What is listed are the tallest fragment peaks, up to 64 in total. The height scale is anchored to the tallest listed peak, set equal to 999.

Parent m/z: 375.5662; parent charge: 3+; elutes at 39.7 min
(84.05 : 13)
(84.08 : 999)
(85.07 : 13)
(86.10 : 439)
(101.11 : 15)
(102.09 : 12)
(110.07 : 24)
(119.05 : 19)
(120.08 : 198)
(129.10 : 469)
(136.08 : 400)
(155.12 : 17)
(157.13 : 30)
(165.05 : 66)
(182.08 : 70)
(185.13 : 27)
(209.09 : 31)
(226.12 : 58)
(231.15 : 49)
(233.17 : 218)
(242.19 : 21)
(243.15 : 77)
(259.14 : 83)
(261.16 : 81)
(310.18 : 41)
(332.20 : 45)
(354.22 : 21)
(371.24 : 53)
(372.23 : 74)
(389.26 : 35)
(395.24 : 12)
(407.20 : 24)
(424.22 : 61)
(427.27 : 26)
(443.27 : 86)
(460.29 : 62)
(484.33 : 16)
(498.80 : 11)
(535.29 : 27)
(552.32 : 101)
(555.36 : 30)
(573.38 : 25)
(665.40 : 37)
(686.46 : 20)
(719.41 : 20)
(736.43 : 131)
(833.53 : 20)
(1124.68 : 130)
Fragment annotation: 84.08 is immonium K-NH3 | 86.10 is immonium L/I | 101.11 is a1 | 120.08 is immonium F | 136.08 is immonium Y | 157.13 is IA-CO internal | 182.08 is y1 | 185.13 is IA internal | 233.17 is FI-CO internal | 242.19 is IK internal | 243.15 is KN internal | 259.14 is b2-NH3 | 261.16 is FI internal | 310.18 is y2 | 332.20 is FIA internal | 371.24 is b3-H2O | 372.23 is b3-NH3 | 389.26 is b3 | 407.20 is y3-NH3 | 424.22 is y3 | 427.27 is AIKN internal | 443.27 is b4-NH3 | 460.29 is b4 | 498.80 is y8^2 | 535.29 is y4-NH3 | 552.32 is y4 | 555.36 is b5-H2O | 573.38 is b5 | 665.40 is y5 | 719.41 is y6-NH3 | 736.43 is y6 | 1124.68 is p
Peptide matches:
1. KFIAIKNKY 0.99
Molecular formula: C55H89N13O12; Precursor mass error: +1.2 ppm; Share of listed intensity explained: 81%; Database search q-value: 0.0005; Organism: Homo sapiens; Neutral mass: 1123.677 Da

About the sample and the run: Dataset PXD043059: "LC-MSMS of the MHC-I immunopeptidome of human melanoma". Sample source (organism): Homo sapiens. Experimental condition: extract: MHC class I immunoprecipitated peptides. Proteolytic digestion was not part of the sample preparation. The peptides were measured on orbitrap.